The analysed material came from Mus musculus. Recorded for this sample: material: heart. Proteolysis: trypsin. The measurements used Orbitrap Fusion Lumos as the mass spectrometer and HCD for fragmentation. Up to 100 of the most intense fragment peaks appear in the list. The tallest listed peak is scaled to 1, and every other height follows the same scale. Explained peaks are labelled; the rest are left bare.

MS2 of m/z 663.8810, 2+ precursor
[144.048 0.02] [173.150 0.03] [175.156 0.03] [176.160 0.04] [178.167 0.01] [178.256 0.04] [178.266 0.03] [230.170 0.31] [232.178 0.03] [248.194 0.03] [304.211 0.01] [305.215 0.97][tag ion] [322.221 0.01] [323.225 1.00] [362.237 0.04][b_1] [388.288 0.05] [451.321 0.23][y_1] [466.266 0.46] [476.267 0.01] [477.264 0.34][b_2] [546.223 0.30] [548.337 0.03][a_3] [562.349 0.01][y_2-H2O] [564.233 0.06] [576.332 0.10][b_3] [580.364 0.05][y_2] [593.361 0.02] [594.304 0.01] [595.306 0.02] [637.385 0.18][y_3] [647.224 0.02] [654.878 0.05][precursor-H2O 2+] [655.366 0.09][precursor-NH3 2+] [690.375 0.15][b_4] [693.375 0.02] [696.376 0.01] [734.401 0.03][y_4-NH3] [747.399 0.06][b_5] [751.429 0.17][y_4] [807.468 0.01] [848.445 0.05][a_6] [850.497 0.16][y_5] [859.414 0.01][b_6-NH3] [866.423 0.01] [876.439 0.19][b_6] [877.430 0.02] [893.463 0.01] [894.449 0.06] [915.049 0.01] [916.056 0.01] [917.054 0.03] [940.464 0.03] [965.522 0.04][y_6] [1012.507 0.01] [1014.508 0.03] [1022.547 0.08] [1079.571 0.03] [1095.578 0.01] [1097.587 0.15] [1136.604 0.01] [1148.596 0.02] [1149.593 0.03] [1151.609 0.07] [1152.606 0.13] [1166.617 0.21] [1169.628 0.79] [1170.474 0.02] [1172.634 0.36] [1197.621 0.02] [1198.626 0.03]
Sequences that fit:
1. (tmtpro)-GDVNGEK(tmtpro) - 99%
Mass error: +2.9 ppm
Explained intensity: 38%
Bonds covered: 6 of 6
Species: Mus musculus
Measured neutral mass: 1325.747 Da
Order taken from the database: none